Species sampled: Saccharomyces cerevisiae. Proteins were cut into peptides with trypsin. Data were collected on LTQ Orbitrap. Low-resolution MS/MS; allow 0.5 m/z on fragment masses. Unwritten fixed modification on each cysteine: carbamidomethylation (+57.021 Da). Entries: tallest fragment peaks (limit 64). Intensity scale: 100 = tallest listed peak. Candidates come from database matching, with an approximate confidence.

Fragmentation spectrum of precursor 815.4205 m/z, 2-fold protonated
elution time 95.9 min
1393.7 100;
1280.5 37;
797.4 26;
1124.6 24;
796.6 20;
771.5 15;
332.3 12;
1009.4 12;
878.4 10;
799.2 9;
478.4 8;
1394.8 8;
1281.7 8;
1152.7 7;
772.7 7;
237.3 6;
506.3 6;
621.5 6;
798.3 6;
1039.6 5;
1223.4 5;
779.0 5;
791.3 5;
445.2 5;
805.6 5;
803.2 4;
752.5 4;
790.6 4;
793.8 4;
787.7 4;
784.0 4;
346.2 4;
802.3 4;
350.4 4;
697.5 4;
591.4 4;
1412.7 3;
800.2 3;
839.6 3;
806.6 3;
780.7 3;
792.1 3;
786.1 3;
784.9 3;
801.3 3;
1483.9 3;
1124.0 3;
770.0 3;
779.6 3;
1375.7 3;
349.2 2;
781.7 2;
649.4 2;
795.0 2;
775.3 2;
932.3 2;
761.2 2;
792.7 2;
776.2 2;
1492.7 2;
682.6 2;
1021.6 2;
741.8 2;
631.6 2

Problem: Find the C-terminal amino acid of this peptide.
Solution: K (lysine).

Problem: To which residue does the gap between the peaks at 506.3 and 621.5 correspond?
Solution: The difference is 115.2, which corresponds to aspartate (D), residue mass 115.0.

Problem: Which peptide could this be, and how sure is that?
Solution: HVIGVDMSSIIEMAK 0.99

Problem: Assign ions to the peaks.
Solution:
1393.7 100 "y13";
1280.5 37 "y12";
797.4 26 "?";
1124.6 24 "y10";
796.6 20 "?";
771.5 15 "?";
332.3 12 "b3-H2O";
1009.4 12 "y9";
878.4 10 "y8";
799.2 9 "?";
478.4 8 "?";
1394.8 8 "?";
1281.7 8 "?";
1152.7 7 "b11";
772.7 7 "?";
237.3 6 "b2";
506.3 6 "b5";
621.5 6 "b6";
798.3 6 "?";
1039.6 5 "b10";
1223.4 5 "?";
779.0 5 "?";
791.3 5 "y7";
445.2 5 "?";
805.6 5 "?";
803.2 4 "?";
752.5 4 "b7";
790.6 4 "?";
793.8 4 "?";
787.7 4 "?";
784.0 4 "?";
346.2 4 "?";
802.3 4 "?";
350.4 4 "b3";
697.5 4 "y13^2";
591.4 4 "y5";
1412.7 3 "b13";
800.2 3 "?";
839.6 3 "b8";
806.6 3 "?";
780.7 3 "?";
792.1 3 "?";
786.1 3 "?";
784.9 3 "?";
801.3 3 "?";
1483.9 3 "b14";
1124.0 3 "?";
770.0 3 "?";
779.6 3 "?";
1375.7 3 "y13-H2O";
349.2 2 "y3";
781.7 2 "?";
649.4 2 "?";
795.0 2 "?";
775.3 2 "?";
932.3 2 "?";
761.2 2 "?";
792.7 2 "?";
776.2 2 "?";
1492.7 2 "y14";
682.6 2 "?";
1021.6 2 "b10-H2O";
741.8 2 "?";
631.6 2 "?"

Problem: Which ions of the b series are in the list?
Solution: b2, b3, b5, b6, b7, b8, b10, b11, b13 and b14.